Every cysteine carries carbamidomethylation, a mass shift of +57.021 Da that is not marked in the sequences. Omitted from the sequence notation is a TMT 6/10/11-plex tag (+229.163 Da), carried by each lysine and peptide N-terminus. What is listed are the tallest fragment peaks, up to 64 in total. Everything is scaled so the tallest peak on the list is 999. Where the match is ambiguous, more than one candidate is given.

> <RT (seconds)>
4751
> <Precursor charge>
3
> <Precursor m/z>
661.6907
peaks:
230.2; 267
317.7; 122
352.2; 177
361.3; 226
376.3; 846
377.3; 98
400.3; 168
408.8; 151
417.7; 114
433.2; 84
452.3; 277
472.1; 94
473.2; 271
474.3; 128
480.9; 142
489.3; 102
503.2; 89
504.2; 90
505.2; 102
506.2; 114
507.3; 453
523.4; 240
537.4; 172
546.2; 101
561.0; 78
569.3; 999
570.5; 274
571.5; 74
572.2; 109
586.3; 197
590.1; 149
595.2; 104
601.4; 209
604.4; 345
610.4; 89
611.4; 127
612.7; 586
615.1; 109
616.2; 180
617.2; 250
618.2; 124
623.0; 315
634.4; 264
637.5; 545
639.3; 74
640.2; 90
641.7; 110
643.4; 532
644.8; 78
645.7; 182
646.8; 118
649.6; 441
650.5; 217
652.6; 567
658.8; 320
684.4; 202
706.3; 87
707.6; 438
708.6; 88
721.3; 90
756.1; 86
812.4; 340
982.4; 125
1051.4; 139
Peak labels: 569.3: y5, 684.4: y6 +D, 812.4: y7 +Q, 982.4: y9 +GL, 400.3: b2 +GI, 634.4: b4 +PH, 317.7: b4^2, 721.3: b5 +S, 361.3: b5^2, 417.7: b6^2 +L, 586.3: b9^2 +S[Phospho]GL, 452.3: b7-H3PO4^2, 480.9: b8-H3PO4^2, 537.4: b9-H3PO4^2, 601.4: b10-H3PO4^2, 658.8: b11-H3PO4^2, 707.6: b12-H3PO4^2 or b11^2, 570.5: y5 isotope
Interpretation: GIPHSLS[Phospho]GLQDPIIAR (confidence 80%) or GIPHS[Phospho]LSGLQDPIIAR (confidence 15%)
From protein: Kinase D-interacting substrate of 220 kDa (KIDINS220, Q9ULH0) | Protein positions: 1627-1642

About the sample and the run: The specimen is from Homo sapiens. Sample conditions: strain: HEK293T; material: cells; extract: phosphopeptide enrichment (Fe-NTA); fraction: 6. Peptides were produced with trypsin as the protease. These are CID spectra acquired on Orbitrap Fusion Lumos. Fragment tolerance: 0.5 m/z.